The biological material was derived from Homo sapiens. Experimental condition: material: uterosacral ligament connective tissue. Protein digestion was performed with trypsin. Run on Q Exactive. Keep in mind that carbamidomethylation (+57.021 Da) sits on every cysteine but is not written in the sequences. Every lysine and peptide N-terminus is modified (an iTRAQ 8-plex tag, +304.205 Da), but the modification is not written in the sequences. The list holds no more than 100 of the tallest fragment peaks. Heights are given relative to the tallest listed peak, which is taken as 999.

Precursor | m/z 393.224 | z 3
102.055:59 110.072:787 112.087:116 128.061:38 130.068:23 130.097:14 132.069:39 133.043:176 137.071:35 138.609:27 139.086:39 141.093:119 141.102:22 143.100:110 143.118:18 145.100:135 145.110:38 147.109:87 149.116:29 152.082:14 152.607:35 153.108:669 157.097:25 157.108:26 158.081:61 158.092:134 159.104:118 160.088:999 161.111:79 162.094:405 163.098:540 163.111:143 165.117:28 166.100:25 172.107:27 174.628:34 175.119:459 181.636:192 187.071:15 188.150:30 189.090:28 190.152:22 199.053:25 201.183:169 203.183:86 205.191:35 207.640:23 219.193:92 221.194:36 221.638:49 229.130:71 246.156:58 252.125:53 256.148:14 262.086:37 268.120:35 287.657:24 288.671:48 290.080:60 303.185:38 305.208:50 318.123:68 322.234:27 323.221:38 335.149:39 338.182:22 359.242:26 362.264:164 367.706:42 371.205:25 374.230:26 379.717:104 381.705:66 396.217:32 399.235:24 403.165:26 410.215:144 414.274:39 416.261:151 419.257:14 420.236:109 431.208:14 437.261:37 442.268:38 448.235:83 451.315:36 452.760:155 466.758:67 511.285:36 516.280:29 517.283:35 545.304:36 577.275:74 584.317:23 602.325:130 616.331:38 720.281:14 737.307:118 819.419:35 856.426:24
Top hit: DRGEGLAR, probability 99%
Modifications: only the fixed ones | Elemental formula: C41[13C]7H84N17[15N]O16 | Source protein: Hematopoietic progenitor cell antigen CD34 (CD34, P28906) | Protein's organism: Homo sapiens | Neutral mass: 1176.650 Da
Peak annotations:
imm E: 102.055
imm R-NH3: 112.087
y1-H2O+: 157.108
y1-NH3+: 158.092
y1+: 175.119
y2-NH3+: 229.130
y2+: 246.156
b2++: 288.671
y3+: 359.242
y7-NH3++: 371.205
y7++: 379.717
b4++: 381.705
y4-NH3+: 399.235
b5++: 410.215
y4+: 416.261
b1+: 420.236
b6++: 466.758
y5+: 545.304
y6-H2O+: 584.317
y6+: 602.325
b3-NH3+: 616.331
b5+: 819.419